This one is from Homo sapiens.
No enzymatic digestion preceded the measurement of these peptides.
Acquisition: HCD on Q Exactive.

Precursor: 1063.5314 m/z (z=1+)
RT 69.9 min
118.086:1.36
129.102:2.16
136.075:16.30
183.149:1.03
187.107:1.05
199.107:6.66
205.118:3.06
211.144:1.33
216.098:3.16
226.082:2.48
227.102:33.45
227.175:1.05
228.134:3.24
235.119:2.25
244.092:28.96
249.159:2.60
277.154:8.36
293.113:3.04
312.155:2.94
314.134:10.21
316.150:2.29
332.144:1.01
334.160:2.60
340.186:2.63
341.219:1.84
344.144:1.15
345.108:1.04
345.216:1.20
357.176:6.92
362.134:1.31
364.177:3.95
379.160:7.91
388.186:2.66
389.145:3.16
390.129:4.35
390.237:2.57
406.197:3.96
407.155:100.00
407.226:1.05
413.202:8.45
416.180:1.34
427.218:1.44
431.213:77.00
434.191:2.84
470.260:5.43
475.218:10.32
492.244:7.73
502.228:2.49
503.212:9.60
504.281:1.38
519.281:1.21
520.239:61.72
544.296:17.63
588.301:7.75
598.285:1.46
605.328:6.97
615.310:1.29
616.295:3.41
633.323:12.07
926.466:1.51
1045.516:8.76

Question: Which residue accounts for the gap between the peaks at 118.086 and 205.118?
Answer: The gap equals 87.032 and corresponds to serine (S), which has a residue mass of 87.032.

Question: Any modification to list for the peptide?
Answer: The answer is no.

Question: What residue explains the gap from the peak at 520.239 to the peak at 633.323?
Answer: Observed 113.084, residue mass 113.084, matched to leucine or isoleucine (L/I).

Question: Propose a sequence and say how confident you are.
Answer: NEYLLPESV [99%]

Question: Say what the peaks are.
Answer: {"y1": 118.086, "imm. Y": 136.075, "internal LP-28": 183.149, "y2-18": 187.107, "internal PE-28": 199.107, "y2": 205.118, "internal LP": 211.144, "a2": 216.098, "internal PE": 227.102, "internal LL": 227.175, "b2": 244.092, "internal YL-28": 249.159, "internal YL": 277.154, "internal EY": 293.113, "internal PES": 314.134, "y3-18": 316.150, "y3": 334.160, "internal LPE": 340.186, "a3": 379.160, "internal EYL-18": 388.186, "internal YLL": 390.237, "internal EYL": 406.197, "b3": 407.155, "y4-18": 413.202, "internal LPES": 427.218, "y4": 431.213, "a4": 492.244, "b4-18": 502.228, "b4-17": 503.212, "internal EYLL": 519.281, "b4": 520.239, "y5": 544.296, "a5": 605.328, "b5-18": 615.310, "b5-17": 616.295, "b5": 633.323, "p-18": 1045.516}

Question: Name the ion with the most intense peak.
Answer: The peak at m/z 407.155 is the ion b3, which here means the first 3 residues (NEY), charge 1+.